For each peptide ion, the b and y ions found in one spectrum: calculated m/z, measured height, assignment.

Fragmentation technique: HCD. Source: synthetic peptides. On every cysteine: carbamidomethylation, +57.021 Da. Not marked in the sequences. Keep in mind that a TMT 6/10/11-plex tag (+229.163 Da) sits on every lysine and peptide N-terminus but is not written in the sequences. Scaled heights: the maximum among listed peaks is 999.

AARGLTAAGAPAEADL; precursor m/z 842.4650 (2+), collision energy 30
<pre>
<132.1019, 40> y1
<247.1288, 130> y2
<301.2073, 40> b1
<318.1660, 20> y3
<372.2444, 20> b2
<447.2086, 40> y4
<471.2901, 60> b8(2+)
<499.8009, 110> b9(2+)
<528.3455, 30> b3
<535.3194, 519> b10(2+)
<583.8458, 170> b11(2+)
<615.2985, 410> y6
<619.3644, 370> b12(2+)
<683.8857, 999> b13(2+)
<686.3356, 30> y7
<698.4510, 20> b5
<719.4042, 400> b14(2+)
<776.9177, 879> b15(2+)
<799.4988, 20> b6
<870.5359, 40> b7
<941.5730, 60> b8
<998.5944, 60> b9
<1069.6316, 350> b10
<1237.7214, 30> b12
<1366.7640, 30> b13
</pre>

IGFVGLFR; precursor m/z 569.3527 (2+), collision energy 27
<pre>
<175.1190, 999> y1
<322.1874, 50> y2
<343.2543, 649> b1
<400.2757, 150> b2
<492.2929, 100> y4
<547.3442, 160> b3
<591.3613, 140> y5
<646.4125, 250> b4
<703.4340, 260> b5
<738.4297, 90> y6
<795.4512, 669> y7
<816.5181, 549> b6
<963.5865, 440> b7
</pre>

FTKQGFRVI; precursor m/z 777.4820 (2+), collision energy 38
<pre>
<231.1703, 80> y2
<377.2386, 300> b1
<387.2714, 90> y3
<478.2863, 150> b2
<482.3050, 80> b4(2+)
<510.8158, 80> b5(2+)
<534.3398, 60> y4
<538.8425, 50> y7(2+)
<584.3500, 120> b6(2+)
<589.3664, 130> y8(2+)
<591.3613, 160> y5
<662.4005, 999> b7(2+)
<711.9348, 230> b8(2+)
<719.4199, 160> y6
<835.5442, 80> b3
<963.6028, 50> b4
<1076.6777, 120> y7
<1167.6926, 80> b6
<1177.7255, 230> y8
</pre>

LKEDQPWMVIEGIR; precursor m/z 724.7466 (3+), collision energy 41
<pre>
<175.1190, 240> y1
<288.2030, 20> y2
<343.2543, 100> b1
<345.2245, 260> y3
<350.7597, 30> b2(2+)
<415.2810, 60> b3(2+)
<472.7945, 999> b4(2+)
<474.2671, 60> y4
<536.8238, 320> b5(2+)
<585.3502, 150> b6(2+)
<587.3511, 80> y5
<678.3898, 200> b7(2+)
<686.4196, 130> y6
<700.5121, 10> b2
<743.9100, 140> b8(2+)
<793.4443, 50> b9(2+)
<817.4600, 200> y7
<829.5547, 10> b3
<914.5076, 20> b11(2+)
<915.4927, 50> y13(2+)
<944.5817, 100> b4
<1003.5394, 100> y8
<1072.6403, 50> b5
<1100.5922, 200> y9
<1228.6506, 140> y10
<1343.6776, 30> y11
<1472.7202, 20> y12
</pre>

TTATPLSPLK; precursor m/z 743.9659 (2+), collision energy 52
<pre>
<331.2179, 999> b1
<376.2757, 779> y1
<432.2656, 939> b2
<489.3598, 130> y2
<503.3027, 619> b3
<586.4125, 220> y3
<604.3503, 300> b4
<673.4446, 90> y4
<701.4031, 10> b5
<814.4872, 20> b6
<883.5814, 10> y6
</pre>

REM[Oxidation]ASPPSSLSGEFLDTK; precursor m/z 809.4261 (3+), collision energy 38
<pre>
<258.1606, 20> b2(2+)
<331.6783, 20> b3(2+)
<376.2757, 380> y1
<386.2713, 50> b1
<410.7129, 60> b5(2+)
<459.2393, 40> b6(2+)
<477.3234, 999> y2
<507.7656, 40> b7(2+)
<515.3139, 30> b2
<519.7871, 80> y7(2+)
<551.2816, 120> b8(2+)
<563.3031, 150> y8(2+)
<592.3503, 749> y3
<594.7977, 220> b9(2+)
<619.8452, 90> y9(2+)
<651.3397, 80> b10(2+)
<662.3493, 10> b3
<663.3611, 90> y10(2+)
<694.8557, 60> b11(2+)
<705.4344, 390> y4
<723.3665, 60> b12(2+)
<733.3864, 30> b4
<787.8878, 120> b13(2+)
<803.9299, 60> y13(2+)
<820.4185, 90> b5
<852.5028, 220> y5
<861.4219, 20> b14(2+)
<981.5454, 50> y6
<1038.5669, 140> y7
<1125.5989, 150> y8
<1188.5880, 20> b9
<1238.6830, 20> y9
<1325.7150, 20> y10
<1412.7471, 10> y11
<1509.7998, 10> y12
</pre>

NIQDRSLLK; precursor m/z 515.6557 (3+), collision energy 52
<pre>
<344.2131, 999> b1
<376.2757, 629> y1
<423.2921, 70> y5(2+)
<428.7455, 60> b5(2+)
<457.2972, 410> b2
<472.2616, 20> b6(2+)
<489.3598, 430> y2
<528.8036, 30> b7(2+)
<585.3558, 190> b3
<602.4438, 80> y3
<689.4759, 130> y4
<700.3827, 270> b4
</pre>

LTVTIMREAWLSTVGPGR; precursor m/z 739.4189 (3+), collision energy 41
<pre>
<175.1190, 839> y1
<329.1932, 320> y3
<343.2543, 999> b1
<386.2146, 519> y4
<444.3019, 450> b2
<485.2831, 340> y5
<522.8255, 270> b7(2+)
<543.3704, 509> b3
<586.3307, 250> y6
<622.8654, 200> b9(2+)
<644.4180, 889> b4
<673.3628, 779> y7
<715.9050, 450> b10(2+)
<757.5021, 649> b5
<772.4470, 180> b11(2+)
<786.4468, 679> y8
<815.9631, 330> b12(2+)
<837.4432, 140> y15(2+)
<866.4869, 320> b13(2+)
<888.5426, 320> b6
<937.5013, 410> y17(2+)
<944.5318, 170> b15(2+)
<972.5261, 380> y9
<1021.5689, 180> b17(2+)
<1043.5632, 450> y10
<1172.6058, 310> y11
</pre>

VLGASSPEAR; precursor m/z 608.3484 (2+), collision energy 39
<pre>
<175.1190, 440> y1
<246.1561, 999> y2
<329.2386, 649> b1
<442.3227, 250> b2
<472.2514, 100> y4
<499.3441, 150> b3
<559.2834, 40> y5
<570.3813, 190> b4
<646.3155, 70> y6
<657.4133, 200> b5
<717.3526, 40> y7
<744.4453, 300> b6
<774.3741, 280> y8
<887.4581, 380> y9
<970.5406, 200> b8
<1041.5778, 60> b9
</pre>

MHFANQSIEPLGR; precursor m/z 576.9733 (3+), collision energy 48
<pre>
<175.1190, 220> y1
<221.6423, 10> y4(2+)
<232.1404, 90> y2
<249.6384, 150> b2(2+)
<323.1726, 120> b3(2+)
<345.2245, 50> y3
<358.6912, 50> b4(2+)
<361.2107, 629> b1
<415.7127, 50> b5(2+)
<442.2773, 490> y4
<479.7419, 10> b6(2+)
<498.2696, 999> b2
<571.3198, 90> y5
<645.3380, 120> b3
<684.4039, 60> y6
<716.3751, 50> b4
<771.4359, 80> y7
<830.4181, 40> b5
</pre>

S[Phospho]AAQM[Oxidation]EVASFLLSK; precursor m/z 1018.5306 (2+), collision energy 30
<pre>
<376.2757, 509> y1
<397.1686, 539> b1
<463.3078, 809> y2
<468.2057, 170> b2
<539.2428, 380> b3
<576.3918, 500> y3
<667.3014, 420> b4
<689.4759, 340> y4
<814.3368, 110> b5
<836.5443, 310> y5
<923.5764, 999> y6
<994.6135, 799> y7
<1042.4478, 330> b7
<1093.6819, 320> y8
<1113.4849, 170> b8
<1222.7245, 280> y9
<1369.7599, 210> y10
<1460.6694, 130> b11
<1497.8185, 160> y11
<1568.8556, 120> y12
<1573.7534, 110> b12
<1639.8927, 180> y13
</pre>